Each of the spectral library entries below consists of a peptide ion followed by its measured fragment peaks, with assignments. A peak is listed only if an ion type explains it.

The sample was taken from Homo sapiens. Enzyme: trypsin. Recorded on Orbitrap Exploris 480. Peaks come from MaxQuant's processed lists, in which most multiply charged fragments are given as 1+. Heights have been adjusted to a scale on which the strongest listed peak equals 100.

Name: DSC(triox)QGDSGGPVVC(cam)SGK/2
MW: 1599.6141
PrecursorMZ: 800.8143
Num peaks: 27
129.102 7 y1-H2O
147.113 8 y1
175.071 13 a2
203.066 27 b2
204.134 19 y2
280.060 6 int. C(triox)Q
291.166 35 y3
354.060 4 b3
433.187 5 y4-H2O
434.170 4 y4-NH3
451.197 100 y4
452.109 4 int. C(triox)QGD
464.108 4 b4-H2O
482.119 14 b4
522.115 9 b5-NH3
539.143 9 b5
550.266 67 y5
615.284 7 y13-H2O++
637.140 4 b6-NH3
654.168 4 b6
746.387 39 y7
803.407 32 y8
860.429 45 y9
947.462 54 y10
1062.489 17 y11
1101.500 4 y12-H2O
1119.510 53 y12
Match probability: 0.90